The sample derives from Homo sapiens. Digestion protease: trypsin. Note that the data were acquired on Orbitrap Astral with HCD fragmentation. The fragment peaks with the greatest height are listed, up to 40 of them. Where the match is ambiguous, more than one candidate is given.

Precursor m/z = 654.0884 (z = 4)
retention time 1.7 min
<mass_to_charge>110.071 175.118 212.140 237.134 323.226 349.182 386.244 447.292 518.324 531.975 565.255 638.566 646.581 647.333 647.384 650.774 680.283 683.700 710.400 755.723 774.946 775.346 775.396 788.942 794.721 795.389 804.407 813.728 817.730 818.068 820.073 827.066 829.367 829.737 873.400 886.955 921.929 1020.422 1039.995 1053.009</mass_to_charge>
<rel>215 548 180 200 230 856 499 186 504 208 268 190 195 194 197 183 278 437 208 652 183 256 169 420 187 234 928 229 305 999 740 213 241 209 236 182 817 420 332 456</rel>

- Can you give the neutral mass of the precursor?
  2612.324 Da, found by subtracting 1.00728 from the m/z and multiplying the difference by 4.

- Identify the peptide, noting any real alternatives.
  (+304.21)-AAAPRPPVSAASGRPQDDTDSSR, 99%

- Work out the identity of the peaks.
  y1 (175.118), y3 (349.182), b5(2+) (386.244), b2 (447.292), b3 (518.324), b14(3+) (531.975), y5 (565.255), b11(2+) (647.384), y6 (680.283), b18(3+) (683.700), b13-H2O(2+) (710.400), b20(3+) (755.723), y15(2+) (775.346), b14-NH3(2+) (788.942), y17(2+) (873.400), y18(2+) (921.929), y9 (1020.422), y20-NH3(2+) (1039.995)

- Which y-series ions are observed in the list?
  y1, y3, y5, y6, y9, y15, y17 and y18.

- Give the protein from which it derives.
  WAS/WASL-interacting protein family member 2 (WIPF2, Q8TF74), residues 120 to 142.

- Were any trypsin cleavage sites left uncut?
  Missed sites: 0.